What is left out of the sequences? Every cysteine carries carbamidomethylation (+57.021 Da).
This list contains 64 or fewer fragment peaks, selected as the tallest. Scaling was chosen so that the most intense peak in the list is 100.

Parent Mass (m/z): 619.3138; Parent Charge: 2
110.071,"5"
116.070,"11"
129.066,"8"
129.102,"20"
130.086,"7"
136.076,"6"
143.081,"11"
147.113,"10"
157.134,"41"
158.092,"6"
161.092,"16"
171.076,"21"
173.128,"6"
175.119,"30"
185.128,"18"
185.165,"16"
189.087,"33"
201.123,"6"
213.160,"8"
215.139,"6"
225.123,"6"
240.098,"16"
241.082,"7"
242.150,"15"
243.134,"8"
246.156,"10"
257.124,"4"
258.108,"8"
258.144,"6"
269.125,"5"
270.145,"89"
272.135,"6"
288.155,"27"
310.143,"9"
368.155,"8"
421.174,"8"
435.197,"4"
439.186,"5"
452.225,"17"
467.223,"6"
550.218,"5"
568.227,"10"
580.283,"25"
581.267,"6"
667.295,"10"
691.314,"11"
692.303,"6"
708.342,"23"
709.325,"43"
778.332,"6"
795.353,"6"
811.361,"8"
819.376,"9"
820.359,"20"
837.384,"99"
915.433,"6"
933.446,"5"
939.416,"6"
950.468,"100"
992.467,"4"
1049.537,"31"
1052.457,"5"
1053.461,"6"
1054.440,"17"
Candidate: STVLQQQ[+0.9840]YNR
Match confidence: 50%
Could also be: STVLQQ[+0.9840]QYNR (prob. 45%); STVLQ[+0.9840]QQYNR (prob. 5%)
The peaks do not settle the modification site.
Protein match: Talin-1 (TLN1, Q9Y490)
Residues: 429-438
Neutral mass: 1236.613 Da
Identified fragments under the best match: [(175.119, "y1"), (452.225, "y3"), (581.267, "y4"), (709.325, "y5"), (837.384, "y6"), (950.468, "y7"), (1049.537, "y8"), (189.087, "b2"), (288.155, "b3"), (158.092, "y1-17"), (272.135, "y2-17"), (435.197, "y3-17"), (692.303, "y5-17"), (820.359, "y6-17"), (933.446, "y7-17"), (467.223, "y7-17^2"), (171.076, "b2-18"), (270.145, "b3-18"), (161.092, "a2"), (173.128, "TV-28 internal"), (185.165, "VL-28 internal"), (201.123, "TV internal"), (213.160, "VL internal"), (242.150, "LQ internal"), (257.124, "QQ internal"), (258.108, "QQ[+0.9840] internal"), (421.174, "QQ[+0.9840]Y internal"), (136.076, "imm Y")]

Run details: Biological source: Homo sapiens. Recorded for this sample: clinical group: histologically normal; time: adult; material: platelets; extract: SDS-PAGE gel protein fractionation; method: gel fractionation, LTQ Orbitrap Elite; fraction: 02. Digest: trypsin. The experiment used HCD for fragmentation.